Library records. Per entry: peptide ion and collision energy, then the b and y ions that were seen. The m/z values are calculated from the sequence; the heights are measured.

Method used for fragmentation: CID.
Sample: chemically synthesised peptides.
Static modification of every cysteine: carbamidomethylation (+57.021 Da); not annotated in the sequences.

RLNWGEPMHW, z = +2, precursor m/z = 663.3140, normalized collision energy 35
205.097	1	y1
270.192	1	b2
314.172	1	b5(2+)
342.156	24	y2
350.150	1	y5(2+)
378.660	1	y6(2+)
378.693	1	b6(2+)
384.235	5	b3
427.219	3	b7(2+)
473.197	6	y3
492.740	1	b8(2+)
528.721	1	y8(2+)
561.269	66	b9(2+)
570.249	85	y4
570.315	85	b4
585.263	1	y9(2+)
627.336	6	b5
699.292	1	y5
756.313	86	y6
756.379	86	b6
853.432	4	b7
942.393	2	y7
984.472	100	b8
1056.436	1	y8
1121.531	9	b9
1169.520	1	y9

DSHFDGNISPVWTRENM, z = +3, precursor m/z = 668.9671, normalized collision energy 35
203.066	1	b2
244.100	1	b4(2+)
264.101	5	y2
301.614	1	b5(2+)
330.125	1	b6(2+)
340.125	2	b3
387.146	2	b7(2+)
393.144	4	y3
418.690	16	y6(2+)
443.688	20	b8(2+)
468.224	3	y7(2+)
487.194	61	b4
487.204	61	b9(2+)
516.750	100	y8(2+)
535.731	12	b10(2+)
549.245	19	y4
560.266	34	y9(2+)
585.265	51	b11(2+)
616.808	4	y10(2+)
650.293	95	y5
678.304	7	b12(2+)
702.340	5	y12(2+)
728.828	17	b13(2+)
773.285	14	b7
806.879	17	b14(2+)
833.388	2	y14(2+)
836.372	49	y6
871.400	25	b15(2+)
886.369	29	b8
935.440	6	y7
945.434	18	y16(2+)
973.401	68	b9
1032.493	55	y8
1070.454	1	b10
1119.525	6	y9
1169.522	9	b11
1403.674	1	y12

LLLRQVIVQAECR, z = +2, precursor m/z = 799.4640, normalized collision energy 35
227.175	2	b2
335.150	60	y2
340.259	4	b3
362.247	1	b6(2+)
438.224	2	y7(2+)
464.192	3	y3
468.324	2	b8(2+)
487.758	1	y8(2+)
496.361	18	b4
532.353	1	b9(2+)
535.229	9	y4
567.872	2	b10(2+)
624.419	5	b5
629.838	9	y10(2+)
632.393	1	b11(2+)
663.288	18	y5
686.380	7	y11(2+)
712.408	1	b12(2+)
723.488	14	b6
742.922	3	y12(2+)
762.356	40	y6
836.572	27	b7
875.440	41	y7
935.640	31	b8
974.509	30	y8
1063.699	25	b9
1102.567	50	y9
1134.736	12	b10
1258.668	1	y10
1263.778	100	b11
1371.753	1	y11
1423.809	14	b12

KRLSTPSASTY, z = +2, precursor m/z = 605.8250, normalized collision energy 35
182.081	7	y1
283.129	24	y2
285.203	9	b2
342.214	1	b6(2+)
370.161	7	y3
385.730	3	b7(2+)
398.287	9	b3
421.248	16	b8(2+)
464.764	23	b9(2+)
485.319	9	b4
515.288	100	b10(2+)
528.230	1	y5
586.367	32	b5
625.283	59	y6
683.420	6	b6
726.330	9	y7
770.452	10	b7
813.362	10	y8
841.489	55	b8
926.447	12	y9
928.521	19	b9
1029.569	5	b10
1082.548	14	y10

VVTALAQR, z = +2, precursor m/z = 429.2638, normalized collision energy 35
175.119	5	y1
199.144	31	b2
244.153	1	y4(2+)
300.192	7	b3
303.178	7	y2
330.195	12	y6(2+)
371.229	6	b4
374.215	21	y3
379.730	2	y7(2+)
484.313	12	b5
487.299	16	y4
555.350	6	b6
558.336	12	y5
659.383	100	y6
683.409	5	b7
758.452	2	y7

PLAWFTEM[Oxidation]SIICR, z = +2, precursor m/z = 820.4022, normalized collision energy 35
282.181	27	b3
335.150	26	y2
398.196	1	y6(2+)
448.234	46	y3
468.261	25	b4
513.241	1	y8(2+)
561.318	14	y4
586.776	3	y9(2+)
615.329	27	b5
648.350	32	y5
679.815	12	y10(2+)
715.334	8	y11(2+)
716.377	11	b6
771.876	2	y12(2+)
795.385	26	y6
845.419	8	b7
924.428	34	y7
992.455	10	b8
1025.475	91	y8
1079.487	6	b9
1172.544	100	y9
1192.571	14	b10
1305.655	16	b11
1358.623	42	y10
1429.660	30	y11
1465.685	5	b12
1542.744	2	y12

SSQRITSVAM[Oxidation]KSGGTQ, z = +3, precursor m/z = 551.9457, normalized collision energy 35
175.071	1	b2
230.119	1	b4(2+)
248.124	4	y2
286.661	1	b5(2+)
303.130	2	b3
305.146	2	y3
337.185	6	b6(2+)
362.668	11	y7(2+)
380.701	7	b7(2+)
398.187	46	y8(2+)
430.235	33	b8(2+)
447.721	28	y9(2+)
449.199	19	y5
459.231	3	b4
465.754	39	b9(2+)
491.237	10	y10(2+)
541.761	10	y11(2+)
572.315	8	b5
577.294	19	y6
598.303	1	y12(2+)
603.319	24	b11(2+)
646.835	20	b12(2+)
673.363	16	b6
675.346	20	b13(2+)
676.354	11	y13(2+)
703.856	24	b14(2+)
724.329	53	y7
740.383	17	y14(2+)
754.380	100	b15(2+)
760.395	18	b7
783.899	1	y15(2+)
795.367	52	y8
859.463	43	b8
894.435	3	y9
930.500	9	b9
981.467	4	y10
1077.536	6	b10
1082.515	1	y11
1205.631	1	b11

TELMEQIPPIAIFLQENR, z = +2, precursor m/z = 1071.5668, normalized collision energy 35
344.182	1	b3
418.204	1	y3
475.222	1	b4
546.263	2	y4
552.314	1	y9(2+)
604.265	2	b5
649.367	1	y11(2+)
659.347	2	y5
705.909	1	y12(2+)
732.323	5	b6
806.416	6	y6
834.459	1	y14(2+)
845.407	28	b7
899.980	1	y15(2+)
919.500	3	y7
942.460	1	b8
990.537	7	y8
1021.043	1	y17(2+)
1039.513	3	b9
1103.621	1	y9
1152.597	4	b10
1200.674	2	y10
1223.634	2	b11
1297.726	100	y11
1336.718	3	b12
1410.810	7	y12
1483.786	1	b13
1538.869	2	y13
1596.871	1	b14
1667.911	1	y14
1724.929	1	b15
1798.952	1	y15
1853.972	1	b16
1912.036	1	y16
1968.015	1	b17

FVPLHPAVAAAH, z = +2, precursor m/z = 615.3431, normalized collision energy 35
227.114	1	y2
247.144	1	b2
270.150	1	y6(2+)
298.151	1	y3
318.677	1	y7(2+)
344.197	1	b3
346.200	1	b6(2+)
369.188	1	y4
387.206	8	y8(2+)
431.253	1	b8(2+)
443.748	1	y9(2+)
457.281	1	b4
468.257	1	y5
492.275	100	y10(2+)
502.290	1	b10(2+)
537.808	1	b11(2+)
539.294	1	y6
541.809	1	y11(2+)
594.340	4	b5
636.346	16	y7
691.393	1	b6
762.430	1	b7
773.405	4	y8
861.498	1	b8
886.489	1	y9
932.535	1	b9
983.542	9	y10
1003.572	1	b10
1074.609	3	b11
1082.611	1	y11

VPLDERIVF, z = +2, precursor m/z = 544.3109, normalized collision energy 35
166.086	4	y1
197.128	5	b2
265.155	3	y2
310.213	2	b3
355.695	2	b6(2+)
378.239	1	y3
412.237	18	b7(2+)
425.239	4	b4
446.250	2	y7(2+)
461.771	40	b8(2+)
494.777	100	y8(2+)
534.340	8	y4
554.282	1	b5
663.382	6	y5
710.383	1	b6
778.409	12	y6
823.467	11	b7
891.493	17	y7
922.536	9	b8
988.546	4	y8

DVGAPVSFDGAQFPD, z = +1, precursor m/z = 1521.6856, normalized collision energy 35
539.282	1	b6
577.262	1	y5
626.314	1	b7
634.283	1	y6
749.310	1	y7
773.383	3	b8
888.410	4	b9
896.378	2	y8
945.431	2	b10
983.411	8	y9
1016.468	7	b11
1144.527	18	b12
1179.532	27	y11
1250.569	3	y12
1291.595	100	b13
1307.590	9	y13
1388.648	4	b14
1406.659	2	y14